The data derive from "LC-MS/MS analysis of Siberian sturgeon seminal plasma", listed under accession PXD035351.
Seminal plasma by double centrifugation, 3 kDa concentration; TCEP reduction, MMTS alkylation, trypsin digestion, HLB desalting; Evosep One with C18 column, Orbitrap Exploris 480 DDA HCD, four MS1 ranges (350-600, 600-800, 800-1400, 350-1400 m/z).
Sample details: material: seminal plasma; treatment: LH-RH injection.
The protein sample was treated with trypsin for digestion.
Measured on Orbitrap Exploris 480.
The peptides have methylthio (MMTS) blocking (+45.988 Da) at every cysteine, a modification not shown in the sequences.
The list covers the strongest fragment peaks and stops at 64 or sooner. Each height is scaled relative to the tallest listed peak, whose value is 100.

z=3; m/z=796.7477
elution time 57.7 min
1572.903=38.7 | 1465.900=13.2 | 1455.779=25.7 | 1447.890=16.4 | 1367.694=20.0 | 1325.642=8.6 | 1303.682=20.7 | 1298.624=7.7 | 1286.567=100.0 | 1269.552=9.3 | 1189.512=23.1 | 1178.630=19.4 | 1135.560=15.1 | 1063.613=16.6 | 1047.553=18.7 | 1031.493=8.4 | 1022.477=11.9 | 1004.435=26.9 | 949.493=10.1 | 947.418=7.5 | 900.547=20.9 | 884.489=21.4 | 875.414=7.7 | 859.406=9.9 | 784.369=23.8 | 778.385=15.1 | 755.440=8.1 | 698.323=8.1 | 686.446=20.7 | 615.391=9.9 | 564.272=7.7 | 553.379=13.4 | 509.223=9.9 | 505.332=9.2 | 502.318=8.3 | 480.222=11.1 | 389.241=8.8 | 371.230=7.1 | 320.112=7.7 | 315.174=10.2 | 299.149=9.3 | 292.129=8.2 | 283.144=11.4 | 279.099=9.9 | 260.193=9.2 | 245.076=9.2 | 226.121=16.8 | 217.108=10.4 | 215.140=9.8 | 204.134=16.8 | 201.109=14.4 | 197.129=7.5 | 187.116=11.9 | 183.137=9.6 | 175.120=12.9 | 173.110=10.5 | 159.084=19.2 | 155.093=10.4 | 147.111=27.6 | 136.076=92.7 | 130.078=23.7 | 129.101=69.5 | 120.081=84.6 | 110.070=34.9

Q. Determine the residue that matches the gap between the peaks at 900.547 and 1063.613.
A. The gap amounts to 163.066; the matching residue is tyrosine (Y) at residue mass 163.063.

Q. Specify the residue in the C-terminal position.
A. Residue: lysine (K).

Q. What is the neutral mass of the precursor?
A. 2387.221 Da. Working: subtract the proton mass 1.00728 from the m/z, then multiply by 3.

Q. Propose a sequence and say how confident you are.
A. KKAENIAEYYDYDVALIELK
Est. probability: 99%

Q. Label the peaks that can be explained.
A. {"b2^2+": 129.101, "imm Y": 136.076, "y1": 147.111, "y2": 260.193, "y3-18": 371.230, "y3": 389.241, "y4": 502.318, "y6": 686.446, "b7": 755.440, "b8": 884.489, "y8": 900.547, "y17-17^2+": 1022.477, "b9": 1047.553, "y9": 1063.613, "y10": 1178.630, "b11": 1325.642}

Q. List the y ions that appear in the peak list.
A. y1, y2, y3, y4, y6, y8, y9 and y10.